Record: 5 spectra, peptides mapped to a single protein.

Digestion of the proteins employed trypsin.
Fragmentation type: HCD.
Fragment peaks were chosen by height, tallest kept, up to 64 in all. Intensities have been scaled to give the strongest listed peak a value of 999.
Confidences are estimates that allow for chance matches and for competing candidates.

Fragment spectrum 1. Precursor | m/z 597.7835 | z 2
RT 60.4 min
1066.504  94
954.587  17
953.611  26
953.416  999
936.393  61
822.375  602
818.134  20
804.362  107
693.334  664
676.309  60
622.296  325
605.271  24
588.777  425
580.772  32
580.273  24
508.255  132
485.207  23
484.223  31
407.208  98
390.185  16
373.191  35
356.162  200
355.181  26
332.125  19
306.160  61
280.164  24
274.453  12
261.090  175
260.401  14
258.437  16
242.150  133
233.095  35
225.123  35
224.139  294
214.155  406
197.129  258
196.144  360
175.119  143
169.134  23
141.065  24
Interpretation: QLMEANTTMR (99%)
Fragment annotation:
y1	175.119
y2	306.160
y3	407.208
y4	508.255
y5	622.296
y6	693.334
y7	822.375
y8	953.416
y9	1066.504
b2	242.150
b3	373.191
y3-NH3	390.185
y5-NH3	605.271
y6-NH3	676.309
y7-H2O	804.362
y8-NH3	936.393
b2-H2O	224.139
b2-NH3	225.123
b3-H2O	355.181
b3-NH3	356.162
b4-H2O	484.223
b4-NH3	485.207
a2	214.155
precursor-H2O²⁺	588.777
int TM	233.095
int ME	261.090
int MEA	332.125

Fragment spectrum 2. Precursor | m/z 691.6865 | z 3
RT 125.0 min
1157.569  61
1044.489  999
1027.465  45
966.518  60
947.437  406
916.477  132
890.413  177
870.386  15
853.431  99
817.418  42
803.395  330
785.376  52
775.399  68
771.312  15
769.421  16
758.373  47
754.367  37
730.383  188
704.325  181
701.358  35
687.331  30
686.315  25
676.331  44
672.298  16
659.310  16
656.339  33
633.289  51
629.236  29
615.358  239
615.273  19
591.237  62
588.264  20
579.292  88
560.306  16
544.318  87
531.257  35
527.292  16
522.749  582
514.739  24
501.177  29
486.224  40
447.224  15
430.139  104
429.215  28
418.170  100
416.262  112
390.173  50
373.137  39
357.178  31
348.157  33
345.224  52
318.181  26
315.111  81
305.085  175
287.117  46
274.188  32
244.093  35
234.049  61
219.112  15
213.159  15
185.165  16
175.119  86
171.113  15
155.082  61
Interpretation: LGGEEFAVILPGC[Carbamidomethyl]DAQAAVR (99%)
Fragment annotation:
y1	175.119
y2	274.188
y3	345.224
y4	416.262
y5	544.318
y6	615.358
y7	730.383
y8	890.413
y9	947.437
y10	1044.489
y10²⁺	522.749
y11	1157.569
y11²⁺	579.292
b2	171.113
b4	357.178
b5	486.224
b6	633.289
b7	704.325
b8	803.395
b9	916.477
y5-NH3	527.292
y10-NH3	1027.465
b6-H2O	615.273
b7-H2O	686.315
b8-H2O	785.376
a7	676.331
a8	775.399
int PG	155.082
int VI-CO	185.165
int VI	213.159
int FA	219.112
int GGE	244.093
int PGC[Carbamidomethyl]	315.111
int FAV	318.181
int EFA	348.157
int GGEE	373.137
int PGC[Carbamidomethyl]D	430.139
int EFAV	447.224
int PGC[Carbamidomethyl]DA	501.177
int PGC[Carbamidomethyl]DAQ	629.236

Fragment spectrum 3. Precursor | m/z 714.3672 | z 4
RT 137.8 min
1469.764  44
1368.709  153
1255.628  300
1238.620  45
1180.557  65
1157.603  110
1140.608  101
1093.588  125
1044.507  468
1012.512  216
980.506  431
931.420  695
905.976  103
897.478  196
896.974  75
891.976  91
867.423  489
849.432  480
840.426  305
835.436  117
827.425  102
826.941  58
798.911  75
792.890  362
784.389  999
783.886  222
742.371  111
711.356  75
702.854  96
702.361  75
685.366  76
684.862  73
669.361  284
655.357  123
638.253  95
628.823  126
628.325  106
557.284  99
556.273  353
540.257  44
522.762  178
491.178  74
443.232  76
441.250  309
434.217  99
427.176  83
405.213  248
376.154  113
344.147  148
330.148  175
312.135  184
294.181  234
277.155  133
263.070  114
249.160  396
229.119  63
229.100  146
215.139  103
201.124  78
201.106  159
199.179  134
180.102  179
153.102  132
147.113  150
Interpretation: YLQLHEIDKDPMTLIIM[Oxidation]DIDFFK (99%)
Fragment annotation:
y1	147.113
y2	294.181
y3	441.250
y4	556.273
y5	669.361
y7	931.420
y8	1044.507
y8²⁺	522.762
y9	1157.603
b2	277.155
b3	405.213
b5	655.357
b6	784.389
b7	897.478
b8	1012.512
b9	1140.608
b10	1255.628
b10²⁺	628.325
b12²⁺	742.371
b13²⁺	792.890
b14²⁺	849.432
b15²⁺	905.976
y7-CH4SO	867.423
y8-CH4SO	980.506
y9-CH4SO	1093.588
b10-NH3	1238.620
b13-H2O²⁺	783.886
b14-H2O²⁺	840.426
b15-H2O²⁺	896.974
a2	249.160
int PM-CO	201.106
int ID-CO	201.124
int TL	215.139
int PM	229.100
int ID	229.119
int M[Oxidation]D	263.070
int PMT-H2O	312.135
int PMT	330.148
int DID	344.147
int IM[Oxidation]D	376.154
int PMTL	443.232
int M[Oxidation]DID	491.178
b10²⁺+i	628.823

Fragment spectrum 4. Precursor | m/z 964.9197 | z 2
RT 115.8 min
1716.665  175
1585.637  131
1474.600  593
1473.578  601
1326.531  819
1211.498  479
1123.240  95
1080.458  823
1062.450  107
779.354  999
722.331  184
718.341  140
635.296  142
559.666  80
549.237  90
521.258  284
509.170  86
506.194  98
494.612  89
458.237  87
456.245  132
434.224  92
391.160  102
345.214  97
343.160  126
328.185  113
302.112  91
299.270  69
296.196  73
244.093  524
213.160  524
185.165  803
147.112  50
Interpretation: LVDQFDMDWGSNSGTEK (99%)
Fragment annotation:
y1	147.112
y4	434.224
y5	521.258
y6	635.296
y7	722.331
y8	779.354
y10	1080.458
y11	1211.498
y12	1326.531
y13	1473.578
y15	1716.665
b2	213.160
b3	328.185
b4	456.245
b6	718.341
y10-H2O	1062.450
a2	185.165
int DQ	244.093
int DW	302.112
int VDQ	343.160
int DQF	391.160
int FDMD	509.170

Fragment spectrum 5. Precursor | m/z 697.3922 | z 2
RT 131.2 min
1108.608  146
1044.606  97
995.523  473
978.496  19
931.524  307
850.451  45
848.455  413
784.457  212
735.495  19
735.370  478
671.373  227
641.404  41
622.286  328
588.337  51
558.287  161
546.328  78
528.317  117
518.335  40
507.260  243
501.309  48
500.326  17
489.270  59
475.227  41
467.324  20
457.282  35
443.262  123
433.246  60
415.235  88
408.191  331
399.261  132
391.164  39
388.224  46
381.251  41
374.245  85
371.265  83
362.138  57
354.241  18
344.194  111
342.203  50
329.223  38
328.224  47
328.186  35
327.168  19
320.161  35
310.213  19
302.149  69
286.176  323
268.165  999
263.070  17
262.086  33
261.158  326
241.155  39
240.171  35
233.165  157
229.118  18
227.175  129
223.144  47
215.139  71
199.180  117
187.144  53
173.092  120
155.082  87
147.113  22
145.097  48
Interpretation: ATLLFILDVM[Oxidation]NK (99%)
Fragment annotation:
y1	147.113
y2	261.158
y3	408.191
y4	507.260
y5	622.286
y6	735.370
y7	848.455
y8	995.523
y9	1108.608
b2	173.092
b3	286.176
b4	399.261
b5	546.328
y3-CH4SO	344.194
y3-NH3	391.164
y4-CH4SO	443.262
y5-CH4SO	558.287
y6-CH4SO	671.373
y7-CH4SO	784.457
y8-CH4SO	931.524
y8-NH3	978.496
y9-CH4SO	1044.606
b2-H2O	155.082
b3-H2O	268.165
b4-H2O	381.251
b5-H2O	528.317
b6-H2O	641.404
a2	145.097
a4	371.265
a5	518.335
int TL-CO	187.144
int LL-CO	199.180
int TL	215.139
int LL	227.175
int LD	229.118
int M[Oxidation]N	262.086
int TLL-H2O	310.213
int LDV	328.186
int TLL	328.224
int ILD	342.203
int DVM[Oxidation]	362.138
int LLF	374.245
int FILD	489.270

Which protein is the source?
diguanylate cyclase (B9G79_11600, A0A1Z3N9L6, Bdellovibrio bacteriovorus).

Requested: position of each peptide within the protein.
LVDQFDMDWGSNSGTEK (8-24), ATLLFILDVMNK (36-47), QLMEANTTMR (191-200), YLQLHEIDKDPMTLIIMDIDFFK (220-242), LGGEEFAVILPGCDAQAAVR (278-297).

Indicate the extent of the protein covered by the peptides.
22% coverage, from 82 of 369 residues.